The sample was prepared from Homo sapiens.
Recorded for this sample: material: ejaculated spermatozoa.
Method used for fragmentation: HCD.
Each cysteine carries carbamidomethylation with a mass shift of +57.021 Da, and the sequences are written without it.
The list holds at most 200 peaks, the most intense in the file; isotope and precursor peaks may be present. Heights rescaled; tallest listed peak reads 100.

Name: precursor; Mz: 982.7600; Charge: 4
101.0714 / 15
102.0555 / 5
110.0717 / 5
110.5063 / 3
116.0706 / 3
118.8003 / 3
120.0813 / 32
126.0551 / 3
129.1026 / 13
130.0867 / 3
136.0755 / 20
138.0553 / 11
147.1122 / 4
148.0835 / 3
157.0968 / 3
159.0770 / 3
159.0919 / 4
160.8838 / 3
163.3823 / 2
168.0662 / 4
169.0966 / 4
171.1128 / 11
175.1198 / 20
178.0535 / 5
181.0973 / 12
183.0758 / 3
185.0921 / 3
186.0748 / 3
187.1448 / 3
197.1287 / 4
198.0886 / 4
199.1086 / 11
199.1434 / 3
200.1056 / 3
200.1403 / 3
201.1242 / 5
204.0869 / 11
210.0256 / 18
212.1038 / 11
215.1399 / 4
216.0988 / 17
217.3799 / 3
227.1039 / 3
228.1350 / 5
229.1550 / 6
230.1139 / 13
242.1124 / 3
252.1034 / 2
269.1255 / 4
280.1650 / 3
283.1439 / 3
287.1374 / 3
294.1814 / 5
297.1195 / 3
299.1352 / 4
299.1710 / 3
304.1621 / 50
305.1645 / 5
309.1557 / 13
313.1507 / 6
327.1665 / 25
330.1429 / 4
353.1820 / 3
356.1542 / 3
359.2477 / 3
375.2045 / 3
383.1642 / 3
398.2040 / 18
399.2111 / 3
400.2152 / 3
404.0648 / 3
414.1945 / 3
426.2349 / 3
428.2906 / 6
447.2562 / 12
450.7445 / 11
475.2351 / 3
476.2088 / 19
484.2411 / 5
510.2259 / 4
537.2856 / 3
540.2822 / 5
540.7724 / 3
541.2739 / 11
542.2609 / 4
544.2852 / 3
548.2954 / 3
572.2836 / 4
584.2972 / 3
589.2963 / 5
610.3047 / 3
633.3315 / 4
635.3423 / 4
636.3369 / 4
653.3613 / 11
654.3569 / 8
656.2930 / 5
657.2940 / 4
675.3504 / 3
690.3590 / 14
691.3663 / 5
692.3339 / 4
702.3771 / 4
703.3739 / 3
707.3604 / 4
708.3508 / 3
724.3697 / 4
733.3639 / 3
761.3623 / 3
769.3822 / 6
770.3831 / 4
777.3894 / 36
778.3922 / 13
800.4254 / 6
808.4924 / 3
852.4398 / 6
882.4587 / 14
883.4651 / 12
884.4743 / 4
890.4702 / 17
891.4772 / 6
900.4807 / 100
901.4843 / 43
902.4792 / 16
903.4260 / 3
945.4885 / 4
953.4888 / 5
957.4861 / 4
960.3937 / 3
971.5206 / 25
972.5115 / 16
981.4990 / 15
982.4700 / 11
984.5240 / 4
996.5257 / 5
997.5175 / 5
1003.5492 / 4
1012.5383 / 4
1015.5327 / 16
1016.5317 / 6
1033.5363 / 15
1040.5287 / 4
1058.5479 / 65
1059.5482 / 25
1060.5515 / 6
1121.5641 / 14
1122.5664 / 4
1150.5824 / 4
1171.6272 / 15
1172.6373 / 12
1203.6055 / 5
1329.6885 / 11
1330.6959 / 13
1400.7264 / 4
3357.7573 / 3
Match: QTTLGGLFSQPTQAPTQSNQLINTASALSAPTLLGDER selected as M+1 (prob. 80%); none of these (prob. 20%)
Observed mass: 3927.011 Da (M+1 peak)
Labelled peaks: 900.4807 [y8], 1058.5479 [y10], 304.1621 [y2], 901.4843 [y8 13C], 120.0813 [imm F], 971.5206 [y9], 1059.5482 [y10 13C], 327.1665 [internal QPT], 175.1198 [y1], 476.2088 [y4], 398.2040 [internal PTQA], 216.0988 [internal SQ], 1015.5327 [b10-18], 1171.6272 [y11], 1033.5363 [b10], 101.0714 [a1], 882.4587 [y8-18], 230.1139 [b2], 1330.6959 [y13 13C], 309.1557 [internal QPT-18], 181.0973 [internal PT-18], 883.4651 [y8-18 13C], 1172.6373 [y11 13C], 199.1086 [internal PT], 212.1038 [b2-18], 450.7445 [y8^2], 1329.6885 [y13], 171.1128 [internal LG], 653.3613 [b7-18], 313.1507 [b3-18], 800.4254 [b8-18], 1060.5515 [y10 13C2], 1016.5317 [b10-18 13C], 953.4888 [y9-18], 540.2822 [b6-18], 201.1242 [internal LS], 484.2411 [b5-17], 228.1350 [internal IN], 102.0555 [imm E], 589.2963 [y5], 305.1645 [y2 13C], 169.0966 [internal AP], 330.1429 [internal QSN], 884.4743 [y8-18 13C2], 198.0886 [internal SQ-18], 1400.7264 [y14], 1040.5287 [y10-18], 215.1399 [internal TL], 197.1287 [internal TL-18], 702.3771 [y6], 187.1448 [internal TL-28], 426.2349 [b4-18], 703.3739 [y6 13C], 200.1403 [internal IN-28], 375.2045 [internal GGLF], 287.1374 [y2-17], 399.2111 [internal PTQA 13C], 159.0770 [internal AS]